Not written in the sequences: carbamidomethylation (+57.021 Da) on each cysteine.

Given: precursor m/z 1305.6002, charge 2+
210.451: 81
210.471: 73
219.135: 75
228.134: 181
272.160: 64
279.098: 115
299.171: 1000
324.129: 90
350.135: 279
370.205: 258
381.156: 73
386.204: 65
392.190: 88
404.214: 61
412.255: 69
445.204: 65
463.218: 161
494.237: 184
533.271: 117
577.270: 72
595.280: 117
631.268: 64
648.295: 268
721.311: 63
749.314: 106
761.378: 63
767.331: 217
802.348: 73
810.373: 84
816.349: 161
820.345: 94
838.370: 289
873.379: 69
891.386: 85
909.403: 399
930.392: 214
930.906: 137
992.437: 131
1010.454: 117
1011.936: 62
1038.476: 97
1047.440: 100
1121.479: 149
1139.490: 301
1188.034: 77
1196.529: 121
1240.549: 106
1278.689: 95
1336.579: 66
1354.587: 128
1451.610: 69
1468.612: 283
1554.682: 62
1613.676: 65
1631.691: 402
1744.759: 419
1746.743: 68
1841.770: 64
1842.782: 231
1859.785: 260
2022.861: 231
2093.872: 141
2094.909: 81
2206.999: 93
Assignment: AN[+0.9840]HGLTGDAATETNNYIDYAINALS (confidence 0.95)
Precursor error: -0.9 ppm; Intensity explained: 84%; Protein: C-phycocyanin subunit alpha (cpcA, P03943); Observed mass: 2609.186 Da; Residues whose order the peaks leave open: A1-H3, G7-D8, N22-A23, L24-S25
What each peak is:
AIN internal	299.171
b17	1744.759
b16	1631.691
b10	909.403
b12	1139.490
b9	838.370
b15	1468.612
DYA internal	350.135
b18	1859.785
AINA internal	370.205
b18-NH3	1842.782
b19	2022.861
b8	767.331
b18++	930.392
b5	494.237
IN internal	228.134
IDYA internal	463.218
b16++	816.349
b12-H2O	1121.479
b20	2093.872
b11-H2O	992.437
b14	1354.587
b23++	1196.529
b6	595.280
b11	1010.454
DY internal	279.098
b8-H2O	749.314
b13	1240.549
b20++	1047.440
b9-H2O	820.345
b21	2206.999
b3	324.129
b10-H2O	891.386
a9	810.373
b23-NH3++	1188.034
y2	219.135
b4	381.156
b6-H2O	577.270
INAL internal	412.255
b15-NH3	1451.610
b14-H2O	1336.579
y4-H2O	386.204
b16-H2O	1613.676
y3-H2O	272.160
b18-H2O	1841.770
b19++	1011.936
y4	404.214

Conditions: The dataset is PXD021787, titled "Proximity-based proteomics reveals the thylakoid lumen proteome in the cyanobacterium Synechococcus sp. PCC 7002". Species listed for the study: Synechococcus sp. and Picosynechococcus sp. PCC 7002. Conditions of this sample: strain: PCC 7002; material: cells; medium: A+ medium, 37 °C, continuous light; treatment: biotin-phenol 2.5 mM 30 min then H2O2 10 mM 1 min (APEX2 labelling); extract: streptavidin enrichment of biotinylated proteins, on-bead trypsin digest. The enzyme used for digestion was trypsin. The instrument was Q Exactive HF-X. Charge deconvolution was applied to those fragments whose charge was readable.